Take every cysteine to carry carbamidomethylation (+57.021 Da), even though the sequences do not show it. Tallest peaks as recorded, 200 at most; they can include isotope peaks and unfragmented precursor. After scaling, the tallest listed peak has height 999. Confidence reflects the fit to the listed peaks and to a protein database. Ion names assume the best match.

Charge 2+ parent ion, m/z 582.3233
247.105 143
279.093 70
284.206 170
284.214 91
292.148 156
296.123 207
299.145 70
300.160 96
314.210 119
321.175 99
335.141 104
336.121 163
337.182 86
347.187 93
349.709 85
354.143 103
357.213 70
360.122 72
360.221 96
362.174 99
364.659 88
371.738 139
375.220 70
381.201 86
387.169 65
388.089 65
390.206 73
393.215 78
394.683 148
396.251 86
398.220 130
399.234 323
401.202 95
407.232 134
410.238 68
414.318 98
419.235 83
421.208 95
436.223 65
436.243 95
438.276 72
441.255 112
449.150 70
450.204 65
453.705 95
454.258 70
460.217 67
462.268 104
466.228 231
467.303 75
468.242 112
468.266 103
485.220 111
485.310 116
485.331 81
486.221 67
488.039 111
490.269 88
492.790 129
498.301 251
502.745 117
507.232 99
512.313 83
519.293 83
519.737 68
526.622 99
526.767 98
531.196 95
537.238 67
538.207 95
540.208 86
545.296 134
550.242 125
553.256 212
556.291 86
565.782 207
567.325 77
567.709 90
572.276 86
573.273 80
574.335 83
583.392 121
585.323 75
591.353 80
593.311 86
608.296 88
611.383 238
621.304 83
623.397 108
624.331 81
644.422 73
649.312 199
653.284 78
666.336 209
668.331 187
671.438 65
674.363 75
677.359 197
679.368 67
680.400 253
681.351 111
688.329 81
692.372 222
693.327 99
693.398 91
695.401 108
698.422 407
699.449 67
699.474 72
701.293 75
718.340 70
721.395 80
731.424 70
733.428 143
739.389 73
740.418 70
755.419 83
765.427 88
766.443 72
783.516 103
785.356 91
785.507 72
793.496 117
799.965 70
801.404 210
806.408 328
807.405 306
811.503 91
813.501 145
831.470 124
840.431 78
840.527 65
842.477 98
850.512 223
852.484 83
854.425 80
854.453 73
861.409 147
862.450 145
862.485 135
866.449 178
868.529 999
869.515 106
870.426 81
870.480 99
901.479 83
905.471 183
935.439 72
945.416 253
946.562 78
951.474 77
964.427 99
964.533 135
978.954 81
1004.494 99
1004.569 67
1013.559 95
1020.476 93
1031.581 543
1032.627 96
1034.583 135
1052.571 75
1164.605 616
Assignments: 296.123 is y(2); 466.228 is y(4); 553.256 is y(5); 666.336 is y(6); 765.427 is y(7); 300.160 is b(3); 399.234 is b(4); 498.301 is b(5); 611.383 is b(6); 698.422 is b(7); 349.709 is b(7)++; 811.503 is b(8); 868.529 is b(9); 1031.581 is b(10); 279.093 is y(2)-NH3; 336.121 is y(3)-NH3; 649.312 is y(6)-NH3; 680.400 is b(7)-H2O; 793.496 is b(8)-H2O; 850.512 is b(9)-H2O; 1013.559 is b(10)-H2O; 583.392 is a(6); 840.527 is a(9); 421.208 is int. SLGY
Proposed peptides:
  KGNVVLSLGYN, 99%
PTMs: none; Elemental formula: C52H86N14O16; Backbone bonds with an ion: 8 of 10; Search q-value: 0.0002; Neutral mass: 1162.632 Da; Termini: one end was not made by the enzyme; Residues the ladder does not order: K1-N3

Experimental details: Biological source: Caulobacter vibrioides NA1000. Sample details: strain: NA1000; medium: PYE. Protein cleavage by trypsin. The experiment used timsTOF Pro as its mass spectrometer.